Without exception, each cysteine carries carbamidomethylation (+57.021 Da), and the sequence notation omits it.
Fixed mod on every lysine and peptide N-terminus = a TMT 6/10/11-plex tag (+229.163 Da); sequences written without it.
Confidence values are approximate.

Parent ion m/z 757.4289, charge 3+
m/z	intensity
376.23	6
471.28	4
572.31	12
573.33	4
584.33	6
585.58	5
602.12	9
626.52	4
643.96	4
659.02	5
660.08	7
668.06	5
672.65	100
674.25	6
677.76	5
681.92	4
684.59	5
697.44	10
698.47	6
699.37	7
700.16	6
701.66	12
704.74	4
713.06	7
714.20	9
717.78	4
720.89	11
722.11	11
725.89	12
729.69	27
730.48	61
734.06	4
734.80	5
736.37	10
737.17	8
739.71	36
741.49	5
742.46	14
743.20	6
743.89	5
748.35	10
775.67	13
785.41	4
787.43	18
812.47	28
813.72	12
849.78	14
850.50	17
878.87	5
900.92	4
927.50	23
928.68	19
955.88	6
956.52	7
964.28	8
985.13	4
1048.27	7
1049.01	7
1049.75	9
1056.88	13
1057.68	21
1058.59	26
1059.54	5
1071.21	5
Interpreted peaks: 672.65 -> y10(2+) | 812.47 -> b5 | 927.50 -> b6 | 787.43 -> y12(2+) | 572.31 -> y5 | 720.89 -> b9(2+) or y11-H2O(2+) | 697.44 -> b4 | 698.47 -> b4 13C | 584.33 -> b3 | 471.28 -> b2 | 785.41 -> b10(2+) | 643.96 -> y9(2+) | 573.33 -> y5 13C
Proposed peptide: IQLIN[+0.9840]DGVKEEPTAQR
Confidence: almost certain
Alternative assignments: none
PTMs: deamidation on N5
Chemical formula: C93[13C]8H170N24[15N]2O32
Monoisotopic mass: 2269.2684 Da
Explained intensity: 30%
Cleavages seen: 8 of 15
Protein match: Proliferation marker protein Ki-67 (Mki67, E9PVX6)
Position in protein: 2667-2682
Taxon: Mus musculus
Measured neutral mass: 2269.265 Da

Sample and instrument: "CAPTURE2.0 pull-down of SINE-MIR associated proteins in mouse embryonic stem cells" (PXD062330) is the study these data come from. Species: Mus musculus. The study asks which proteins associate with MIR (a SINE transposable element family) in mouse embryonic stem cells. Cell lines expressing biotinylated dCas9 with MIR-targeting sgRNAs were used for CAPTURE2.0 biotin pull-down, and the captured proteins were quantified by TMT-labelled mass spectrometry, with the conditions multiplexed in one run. For digestion, trypsin was used. Spectra from Orbitrap Eclipse, fragmentation method CID. Fragment m/z values are accurate only to about 0.5.